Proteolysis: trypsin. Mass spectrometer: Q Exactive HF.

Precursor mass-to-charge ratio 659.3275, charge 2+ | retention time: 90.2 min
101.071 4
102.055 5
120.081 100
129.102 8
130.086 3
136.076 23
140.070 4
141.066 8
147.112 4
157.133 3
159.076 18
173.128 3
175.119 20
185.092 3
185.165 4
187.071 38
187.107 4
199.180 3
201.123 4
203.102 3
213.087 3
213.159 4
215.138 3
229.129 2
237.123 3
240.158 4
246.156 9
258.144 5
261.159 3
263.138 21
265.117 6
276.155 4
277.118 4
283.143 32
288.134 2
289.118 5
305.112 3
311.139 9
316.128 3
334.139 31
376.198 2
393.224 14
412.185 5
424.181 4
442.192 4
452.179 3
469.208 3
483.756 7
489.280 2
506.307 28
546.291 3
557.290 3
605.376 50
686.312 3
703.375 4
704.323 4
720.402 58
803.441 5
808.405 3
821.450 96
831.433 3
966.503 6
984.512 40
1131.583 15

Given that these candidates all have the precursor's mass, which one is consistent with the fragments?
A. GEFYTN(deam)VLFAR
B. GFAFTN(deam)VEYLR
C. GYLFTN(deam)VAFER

The answer is A.

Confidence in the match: 0.99
Interpreted peaks:
- 102.055: immonium E
- 120.081: immonium F
- 136.076: immonium Y
- 159.076: a2
- 175.119: y1
- 185.165: internal VL-CO
- 187.071: b2
- 213.159: internal VL
- 229.129: y2-NH3
- 237.123: internal YT-CO
- 246.156: y2
- 261.159: internal LF
- 265.117: internal YT
- 277.118: internal EF
- 283.143: internal FY-CO
- 311.139: internal FY
- 316.128: b3-H2O
- 334.139: b3
- 376.198: y3-NH3
- 393.224: y3
- 412.185: internal FYT
- 483.756: y8-H2O++
- 489.280: y4-NH3
- 506.307: y4
- 557.290: y9-H2O++
- 605.376: y5
- 703.375: y6-NH3
- 720.402: y6
- 803.441: y7-H2O
- 821.450: y7
- 966.503: y8-H2O
- 984.512: y8
- 1131.583: y9